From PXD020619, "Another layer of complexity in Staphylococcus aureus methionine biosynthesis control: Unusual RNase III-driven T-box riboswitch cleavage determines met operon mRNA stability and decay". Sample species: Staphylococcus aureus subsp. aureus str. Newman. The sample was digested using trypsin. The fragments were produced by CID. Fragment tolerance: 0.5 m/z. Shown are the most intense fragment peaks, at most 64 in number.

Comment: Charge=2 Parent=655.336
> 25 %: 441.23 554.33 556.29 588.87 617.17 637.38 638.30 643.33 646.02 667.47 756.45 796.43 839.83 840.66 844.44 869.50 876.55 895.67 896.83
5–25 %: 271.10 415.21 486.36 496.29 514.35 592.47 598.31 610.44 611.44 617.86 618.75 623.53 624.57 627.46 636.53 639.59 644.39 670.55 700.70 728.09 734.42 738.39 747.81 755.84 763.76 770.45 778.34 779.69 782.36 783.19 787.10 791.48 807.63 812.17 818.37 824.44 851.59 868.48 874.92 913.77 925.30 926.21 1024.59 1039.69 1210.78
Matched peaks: 271.10: y2 +HD | 441.23: y4 +GL | 554.33: y5 +I | 667.47: y6 +I | 796.43: y7 +E | 895.67: y8 +V | 1024.59: y9 +E | 415.21: b4 | 514.35: b5 +V | 643.33: b6 +E | 756.45: b7 +I | 869.50: b8 +I | 1039.69: b10 +GL | 496.29: b5-H2O | 738.39: b7-H2O | 486.36: a5 | 646.02: parent-H2O 2+ | 644.39: b6 iso1 | 896.83: y8 iso1
Possible sequences:
* VGEEVEIIGLHD - 0.99
Modified residues: none
Elemental formula: C57H92N14O21
Calculated mass: 1308.6561 Da
Explained intensity: 44%
From protein: Elongation factor Tu (tuf, A6QEK0)
Protein positions: 239-250
Organism: Staphylococcus aureus
Neutral mass: 1308.657 Da
Residues the ladder does not order: V1-E3, G9-L10, H11-D12